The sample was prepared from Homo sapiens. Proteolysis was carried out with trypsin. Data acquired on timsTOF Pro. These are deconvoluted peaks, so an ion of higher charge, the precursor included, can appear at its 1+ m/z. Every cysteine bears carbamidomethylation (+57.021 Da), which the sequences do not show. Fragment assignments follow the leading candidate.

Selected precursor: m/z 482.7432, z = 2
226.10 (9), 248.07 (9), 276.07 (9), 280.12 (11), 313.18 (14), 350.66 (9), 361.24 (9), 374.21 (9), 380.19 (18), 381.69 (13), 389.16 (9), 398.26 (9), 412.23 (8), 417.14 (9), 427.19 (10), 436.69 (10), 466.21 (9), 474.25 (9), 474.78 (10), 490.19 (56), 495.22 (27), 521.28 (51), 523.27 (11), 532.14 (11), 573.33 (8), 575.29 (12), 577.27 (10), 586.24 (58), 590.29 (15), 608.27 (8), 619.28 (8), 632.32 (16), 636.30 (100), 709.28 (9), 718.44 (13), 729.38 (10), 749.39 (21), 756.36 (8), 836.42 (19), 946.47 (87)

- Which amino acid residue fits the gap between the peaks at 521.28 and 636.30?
  Gap of 115.02 observed, consistent with residue mass 115.03 for asparagine (N) with deamidation.

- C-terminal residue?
  K, that is, lysine.

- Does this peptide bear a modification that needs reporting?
  Affirmative: deamidation on N4.

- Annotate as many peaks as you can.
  [(361.24, "y3+ +LTK"), (521.28, "y4+ +C"), (636.30, "y5+ +N(+0.98)"), (749.39, "y6+ +L"), (836.42, "y7+ +S"), (619.28, "y5-NH3+"), (427.19, "b4-NH3+"), (586.24, "b5-H2O+"), (490.19, "internal N(+0.98)CLT")]

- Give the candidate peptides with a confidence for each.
  1) QSLN(+0.98)CLTK (0.99)

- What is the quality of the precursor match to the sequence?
  Theoretical m/z 482.7420; mass error +2.4 ppm.